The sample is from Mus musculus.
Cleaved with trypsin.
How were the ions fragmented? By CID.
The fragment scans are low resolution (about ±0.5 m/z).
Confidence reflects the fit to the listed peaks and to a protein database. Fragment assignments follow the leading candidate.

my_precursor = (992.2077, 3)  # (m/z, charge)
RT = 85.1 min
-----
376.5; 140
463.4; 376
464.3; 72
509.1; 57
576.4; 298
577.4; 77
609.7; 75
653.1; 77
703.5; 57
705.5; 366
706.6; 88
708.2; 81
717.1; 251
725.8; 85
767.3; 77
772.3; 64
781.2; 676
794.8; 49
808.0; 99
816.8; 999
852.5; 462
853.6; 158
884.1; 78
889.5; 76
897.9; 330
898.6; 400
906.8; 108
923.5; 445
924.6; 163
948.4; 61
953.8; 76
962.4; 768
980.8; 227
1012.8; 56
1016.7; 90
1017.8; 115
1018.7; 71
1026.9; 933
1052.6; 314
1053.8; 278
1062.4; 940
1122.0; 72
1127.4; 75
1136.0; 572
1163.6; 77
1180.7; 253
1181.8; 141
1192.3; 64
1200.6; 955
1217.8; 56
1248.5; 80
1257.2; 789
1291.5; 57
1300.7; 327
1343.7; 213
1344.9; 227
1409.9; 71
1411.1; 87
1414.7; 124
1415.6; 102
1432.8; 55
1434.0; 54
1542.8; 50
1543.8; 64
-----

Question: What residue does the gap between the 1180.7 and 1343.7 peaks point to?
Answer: The gap equals 163.0 and corresponds to tyrosine (Y), which has a residue mass of 163.1.

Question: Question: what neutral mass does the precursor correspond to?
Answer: Applying (m/z − 1.00728) × 3 yields 2973.601 Da.

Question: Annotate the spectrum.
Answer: y1 at 376.5, y2 at 463.4, y2 M+1 at 464.3, y3 at 576.4, y3 M+1 at 577.4, b8++ at 653.1, y4 at 705.5, y4 M+1 at 706.6, b9++ at 717.1, b10++ at 781.2, b11++ at 816.8, y5 at 852.5, y5 M+1 at 853.6, b12++ at 897.9, y6 at 923.5, y6 M+1 at 924.6, b13++ at 962.4, b5 at 1016.7, b14-H2O++ at 1017.8, b14++ at 1026.9, y7 at 1052.6, b15++ at 1062.4, b16++ at 1136.0, y8-NH3 at 1163.6, y8 at 1180.7, y8 M+1 at 1181.8, b7 at 1217.8, y9 at 1343.7, y10 at 1414.7, y10 M+1 at 1415.6, b9 at 1432.8, b9 M+1 at 1434.0, y11 at 1542.8

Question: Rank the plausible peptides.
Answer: [TMT6plex]-K[TMT6plex]QTTVSNSQQAYQEAFEISK[TMT6plex] [very high]